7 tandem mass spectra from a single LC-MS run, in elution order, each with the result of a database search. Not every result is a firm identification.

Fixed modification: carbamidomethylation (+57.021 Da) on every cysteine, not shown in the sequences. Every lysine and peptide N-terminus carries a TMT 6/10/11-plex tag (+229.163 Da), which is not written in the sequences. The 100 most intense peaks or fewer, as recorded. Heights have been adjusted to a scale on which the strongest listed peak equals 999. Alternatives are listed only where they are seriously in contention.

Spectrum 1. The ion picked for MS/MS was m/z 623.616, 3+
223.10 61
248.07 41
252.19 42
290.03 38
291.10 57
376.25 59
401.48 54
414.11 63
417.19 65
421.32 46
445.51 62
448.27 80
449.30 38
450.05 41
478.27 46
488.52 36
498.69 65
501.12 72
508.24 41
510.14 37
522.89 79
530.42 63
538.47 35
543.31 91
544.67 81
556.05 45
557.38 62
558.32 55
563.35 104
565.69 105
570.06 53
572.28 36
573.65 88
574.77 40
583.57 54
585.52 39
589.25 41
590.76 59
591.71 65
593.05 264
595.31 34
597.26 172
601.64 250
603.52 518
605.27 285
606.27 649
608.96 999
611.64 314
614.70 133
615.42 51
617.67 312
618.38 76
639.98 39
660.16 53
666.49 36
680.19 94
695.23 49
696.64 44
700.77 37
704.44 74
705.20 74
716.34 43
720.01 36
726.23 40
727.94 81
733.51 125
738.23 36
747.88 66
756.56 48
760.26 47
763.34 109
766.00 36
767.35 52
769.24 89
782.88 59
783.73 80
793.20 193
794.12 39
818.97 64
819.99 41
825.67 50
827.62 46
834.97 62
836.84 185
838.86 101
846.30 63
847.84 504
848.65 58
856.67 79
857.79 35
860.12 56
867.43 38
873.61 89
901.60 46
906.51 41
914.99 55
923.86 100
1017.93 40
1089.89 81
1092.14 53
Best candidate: unknown

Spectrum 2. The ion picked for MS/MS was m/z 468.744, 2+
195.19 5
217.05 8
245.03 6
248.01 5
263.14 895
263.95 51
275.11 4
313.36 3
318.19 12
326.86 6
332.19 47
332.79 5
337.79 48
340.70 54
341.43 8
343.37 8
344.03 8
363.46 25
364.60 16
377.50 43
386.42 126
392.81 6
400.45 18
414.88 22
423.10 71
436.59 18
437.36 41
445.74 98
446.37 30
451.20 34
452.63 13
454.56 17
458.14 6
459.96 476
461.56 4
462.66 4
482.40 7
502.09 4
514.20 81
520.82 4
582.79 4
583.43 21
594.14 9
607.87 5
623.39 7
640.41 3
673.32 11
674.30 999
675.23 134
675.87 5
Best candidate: not identified

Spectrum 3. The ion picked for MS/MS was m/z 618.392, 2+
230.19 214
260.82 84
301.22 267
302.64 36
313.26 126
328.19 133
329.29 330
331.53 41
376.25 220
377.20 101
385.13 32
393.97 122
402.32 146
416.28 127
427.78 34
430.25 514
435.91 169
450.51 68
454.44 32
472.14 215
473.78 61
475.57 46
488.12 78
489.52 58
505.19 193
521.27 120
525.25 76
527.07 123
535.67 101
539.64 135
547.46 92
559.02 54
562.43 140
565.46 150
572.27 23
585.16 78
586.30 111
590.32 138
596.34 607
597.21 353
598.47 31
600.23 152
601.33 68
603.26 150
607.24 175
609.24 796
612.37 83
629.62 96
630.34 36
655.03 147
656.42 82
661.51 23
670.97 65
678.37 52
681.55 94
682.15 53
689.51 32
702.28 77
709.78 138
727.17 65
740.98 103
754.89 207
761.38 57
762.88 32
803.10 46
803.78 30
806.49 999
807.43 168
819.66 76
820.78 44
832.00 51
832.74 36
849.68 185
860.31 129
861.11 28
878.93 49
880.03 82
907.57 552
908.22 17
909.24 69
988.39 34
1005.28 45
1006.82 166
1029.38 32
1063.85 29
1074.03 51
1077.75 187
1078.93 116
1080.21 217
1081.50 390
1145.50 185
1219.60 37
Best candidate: VTPFSVK
Confidence: favoured
Close rivals: none close
Interpreted peaks: 301.22 a1, 329.29 b1, 376.25 y1, 402.32 a2, 430.25 b2, 454.44 y6^2, 562.43 y3, 609.24 p-18^2, 656.42 b4-18, 761.38 b5, 806.49 y5, 807.43 y5 13C, 907.57 y6

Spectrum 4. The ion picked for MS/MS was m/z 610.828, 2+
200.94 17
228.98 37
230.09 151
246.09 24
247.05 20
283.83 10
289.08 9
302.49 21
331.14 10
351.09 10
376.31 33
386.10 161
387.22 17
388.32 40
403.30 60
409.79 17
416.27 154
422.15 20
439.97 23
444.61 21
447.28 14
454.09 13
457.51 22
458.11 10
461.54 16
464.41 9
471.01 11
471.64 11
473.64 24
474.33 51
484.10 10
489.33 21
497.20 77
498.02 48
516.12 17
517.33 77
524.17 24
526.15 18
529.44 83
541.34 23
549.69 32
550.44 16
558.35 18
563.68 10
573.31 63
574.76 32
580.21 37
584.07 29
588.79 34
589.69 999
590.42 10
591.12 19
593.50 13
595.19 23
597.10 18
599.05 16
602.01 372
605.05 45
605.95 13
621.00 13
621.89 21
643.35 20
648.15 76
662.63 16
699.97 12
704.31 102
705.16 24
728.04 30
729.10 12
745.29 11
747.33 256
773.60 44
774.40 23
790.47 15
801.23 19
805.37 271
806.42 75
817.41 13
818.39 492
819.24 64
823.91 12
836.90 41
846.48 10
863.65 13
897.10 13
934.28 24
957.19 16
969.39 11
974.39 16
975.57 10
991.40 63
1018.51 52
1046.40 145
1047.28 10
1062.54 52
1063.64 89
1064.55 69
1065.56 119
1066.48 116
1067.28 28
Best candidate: WTMVAPMR
Confidence: probable
Close rivals: none close
Modifications: only the fixed ones | Backbone bonds with an ion: 6 of 7 | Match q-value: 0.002
Interpreted peaks: 386.10 y3-17, 387.22 y3-17 13C, 388.32 a1, 416.27 b1, 474.33 y4, 489.33 a2, 517.33 b2, 573.31 y5, 602.01 p-18^2, 648.15 b3, 704.31 y6, 705.16 y6 13C, 747.33 b4, 805.37 y7, 806.42 y7 13C, 818.39 b5, 819.24 b5 13C, 1018.51 a7, 1046.40 b7, 1047.28 b7 13C

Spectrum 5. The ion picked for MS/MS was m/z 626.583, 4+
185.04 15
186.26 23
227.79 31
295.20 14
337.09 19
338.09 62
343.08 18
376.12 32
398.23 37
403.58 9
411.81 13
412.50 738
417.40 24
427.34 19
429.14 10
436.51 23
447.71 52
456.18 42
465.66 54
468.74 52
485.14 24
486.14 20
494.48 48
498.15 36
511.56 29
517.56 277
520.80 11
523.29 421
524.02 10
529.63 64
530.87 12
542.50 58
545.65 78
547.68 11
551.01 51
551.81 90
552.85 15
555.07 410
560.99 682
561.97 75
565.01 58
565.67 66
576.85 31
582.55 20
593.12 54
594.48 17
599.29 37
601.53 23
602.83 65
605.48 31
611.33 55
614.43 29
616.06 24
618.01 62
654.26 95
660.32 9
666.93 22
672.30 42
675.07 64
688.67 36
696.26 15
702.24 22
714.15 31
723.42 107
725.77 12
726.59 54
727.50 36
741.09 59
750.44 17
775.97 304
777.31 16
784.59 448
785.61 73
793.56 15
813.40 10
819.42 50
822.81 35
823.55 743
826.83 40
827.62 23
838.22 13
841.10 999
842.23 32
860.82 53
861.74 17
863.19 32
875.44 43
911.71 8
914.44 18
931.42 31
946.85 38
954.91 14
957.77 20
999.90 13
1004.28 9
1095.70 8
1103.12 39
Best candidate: no confident match

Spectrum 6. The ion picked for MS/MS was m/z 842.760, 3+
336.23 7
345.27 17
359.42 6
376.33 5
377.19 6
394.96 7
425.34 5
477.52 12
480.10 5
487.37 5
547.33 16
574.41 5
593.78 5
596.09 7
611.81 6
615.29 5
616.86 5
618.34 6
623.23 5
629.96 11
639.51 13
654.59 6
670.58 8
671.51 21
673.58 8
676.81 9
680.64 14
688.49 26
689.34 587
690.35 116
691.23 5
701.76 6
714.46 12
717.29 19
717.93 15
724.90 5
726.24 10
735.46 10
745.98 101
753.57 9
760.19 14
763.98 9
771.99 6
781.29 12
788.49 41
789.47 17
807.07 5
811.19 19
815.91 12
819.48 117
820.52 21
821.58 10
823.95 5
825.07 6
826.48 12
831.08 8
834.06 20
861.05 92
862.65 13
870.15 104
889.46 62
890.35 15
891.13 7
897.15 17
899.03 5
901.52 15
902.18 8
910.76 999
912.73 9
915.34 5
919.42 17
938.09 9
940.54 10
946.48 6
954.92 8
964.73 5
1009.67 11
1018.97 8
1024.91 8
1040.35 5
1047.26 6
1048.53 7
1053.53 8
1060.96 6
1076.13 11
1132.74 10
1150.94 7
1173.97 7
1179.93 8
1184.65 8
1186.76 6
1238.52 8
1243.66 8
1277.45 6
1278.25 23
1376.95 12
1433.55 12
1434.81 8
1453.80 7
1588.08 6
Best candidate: EPEEFGETEVGGFTVPDTK
Confidence: secure
Close rivals: none close
Modifications: only the fixed ones | Backbone bonds with an ion: 4 of 18 | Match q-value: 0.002
Interpreted peaks: 671.51 y4-18, 689.34 y4, 690.35 y4 13C, 745.98 b12^2, 788.49 y5, 789.47 y5 13C, 819.48 b13^2, 861.05 b14-18^2, 870.15 b14^2, 889.46 y6, 890.35 y6 13C, 910.76 b15-18^2

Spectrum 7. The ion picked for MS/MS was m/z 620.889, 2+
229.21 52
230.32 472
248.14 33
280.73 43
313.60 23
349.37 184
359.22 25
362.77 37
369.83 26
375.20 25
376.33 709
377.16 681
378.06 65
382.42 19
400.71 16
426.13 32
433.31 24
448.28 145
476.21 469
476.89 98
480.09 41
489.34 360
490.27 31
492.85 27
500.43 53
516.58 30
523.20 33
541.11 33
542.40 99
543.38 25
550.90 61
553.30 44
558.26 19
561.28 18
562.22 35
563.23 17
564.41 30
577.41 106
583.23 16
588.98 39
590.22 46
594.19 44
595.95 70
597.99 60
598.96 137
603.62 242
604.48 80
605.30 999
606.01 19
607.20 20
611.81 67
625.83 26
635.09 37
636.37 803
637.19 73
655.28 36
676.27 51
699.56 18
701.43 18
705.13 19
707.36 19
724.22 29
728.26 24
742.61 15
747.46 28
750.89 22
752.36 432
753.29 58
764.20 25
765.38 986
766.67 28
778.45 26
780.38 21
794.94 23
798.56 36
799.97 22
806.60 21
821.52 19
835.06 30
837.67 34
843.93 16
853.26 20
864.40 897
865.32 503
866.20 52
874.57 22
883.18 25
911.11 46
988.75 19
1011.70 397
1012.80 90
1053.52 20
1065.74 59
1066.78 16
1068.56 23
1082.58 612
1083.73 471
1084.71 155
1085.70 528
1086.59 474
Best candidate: unidentified

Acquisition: The study covers Homo sapiens and Mus musculus. The study asks how the CTLH (GID) ubiquitin ligase complex, directed by YPEL5, eliminates RNA-regulatory proteins during late erythropoiesis. These runs are the 12 basic reversed-phase fractions of one TMT-multiplexed proteomics experiment on sorted blood reticulocytes, apparently comparing mice deficient in UBE2H or MAEA (CTLH pathway components) with controls. Sample details: material: sorted blood reticulocytes; method: TMT multiplexed, SPS-MS3 with FAIMS; fraction: BPRP fraction 06. The peptides result from digestion with trypsin. Precursors were fragmented using CID. Fragment m/z values are accurate only to about 0.5.